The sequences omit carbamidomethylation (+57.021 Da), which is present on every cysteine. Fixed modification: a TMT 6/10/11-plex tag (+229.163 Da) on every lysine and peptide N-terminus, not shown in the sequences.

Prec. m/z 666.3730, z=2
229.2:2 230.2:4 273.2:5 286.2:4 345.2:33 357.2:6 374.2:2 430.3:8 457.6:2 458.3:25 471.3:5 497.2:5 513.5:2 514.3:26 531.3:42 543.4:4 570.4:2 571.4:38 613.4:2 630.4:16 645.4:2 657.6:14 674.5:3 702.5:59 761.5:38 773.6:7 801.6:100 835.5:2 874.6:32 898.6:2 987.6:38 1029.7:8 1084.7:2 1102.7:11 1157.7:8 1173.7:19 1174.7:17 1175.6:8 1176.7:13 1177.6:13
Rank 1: DLLMVPMQR (0.99)
PTMs: only the fixed ones; Formula: C55[13C]4H103N14[15N]O15S2; Error: +0.8 ppm; Intensity explained: 81%; From protein: Proto-oncogene vav (VAV1, P15498); Location: 324-332; Measured neutral mass: 1330.731 Da; Order not fixed by the main ion series: none
What each peak is: 286.2 y2-NH3; 345.2 b1; 430.3 a2; 458.3 b2; 514.3 y4-NH3; 531.3 y4; 543.4 a3; 571.4 b3; 613.4 y5-NH3; 630.4 y5; 657.6 p-H2O²⁺; 674.5 a4; 702.5 b4; 761.5 y6; 773.6 a5; 801.6 b5; 874.6 y7; 898.6 b6; 987.6 y8; 1029.7 b7; 1157.7 b8

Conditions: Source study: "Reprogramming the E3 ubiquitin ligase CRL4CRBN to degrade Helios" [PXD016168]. In terms of species, the sample is from Homo sapiens. The sample: run type: fraction series; strain: Jurkat; material: cells; health: T-cell acute lymphoblastic leukemia cell line; time: 4 hours; tmt channels: vehicle (DMSO) x3, ALV1 1 µM, ALV2 1 µM; fraction: 16. The proteins were cleaved with trypsin. Instrument used: Orbitrap Fusion Lumos. Fragmentation used: CID. Expect fragment mass errors of up to 0.5 m/z.